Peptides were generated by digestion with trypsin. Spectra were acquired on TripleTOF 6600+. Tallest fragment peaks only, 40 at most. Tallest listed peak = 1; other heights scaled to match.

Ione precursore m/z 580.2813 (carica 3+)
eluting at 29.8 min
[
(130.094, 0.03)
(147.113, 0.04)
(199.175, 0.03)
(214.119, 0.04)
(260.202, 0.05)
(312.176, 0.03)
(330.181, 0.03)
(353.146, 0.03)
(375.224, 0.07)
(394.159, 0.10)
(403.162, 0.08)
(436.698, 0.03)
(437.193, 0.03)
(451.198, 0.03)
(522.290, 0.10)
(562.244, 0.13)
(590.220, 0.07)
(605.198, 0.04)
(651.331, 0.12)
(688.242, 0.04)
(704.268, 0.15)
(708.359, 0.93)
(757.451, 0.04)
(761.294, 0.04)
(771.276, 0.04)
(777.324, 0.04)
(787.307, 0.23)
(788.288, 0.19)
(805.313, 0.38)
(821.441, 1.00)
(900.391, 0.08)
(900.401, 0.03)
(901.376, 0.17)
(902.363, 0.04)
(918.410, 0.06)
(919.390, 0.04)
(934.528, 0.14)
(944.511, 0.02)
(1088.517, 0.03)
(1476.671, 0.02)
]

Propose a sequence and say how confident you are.
* VNC[+57.0215]SENTLLGEFDLK (almost certain)

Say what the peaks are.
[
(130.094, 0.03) n/a
(147.113, 0.04) y1
(199.175, 0.03) n/a
(214.119, 0.04) b2
(260.202, 0.05) y2
(312.176, 0.03) n/a
(330.181, 0.03) n/a
(353.146, 0.03) n/a
(375.224, 0.07) y3
(394.159, 0.10) n/a
(403.162, 0.08) n/a
(436.698, 0.03) n/a
(437.193, 0.03) n/a
(451.198, 0.03) n/a
(522.290, 0.10) y4
(562.244, 0.13) n/a
(590.220, 0.07) b5
(605.198, 0.04) n/a
(651.331, 0.12) y5
(688.242, 0.04) n/a
(704.268, 0.15) b6
(708.359, 0.93) y6
(757.451, 0.04) n/a
(761.294, 0.04) n/a
(771.276, 0.04) n/a
(777.324, 0.04) a7
(787.307, 0.23) b7-H2O
(788.288, 0.19) b7-NH3
(805.313, 0.38) b7
(821.441, 1.00) y7
(900.391, 0.08) b8-H2O
(900.401, 0.03) n/a
(901.376, 0.17) b8-NH3
(902.363, 0.04) n/a
(918.410, 0.06) b8
(919.390, 0.04) n/a
(934.528, 0.14) y8
(944.511, 0.02) n/a
(1088.517, 0.03) b10
(1476.671, 0.02) n/a
]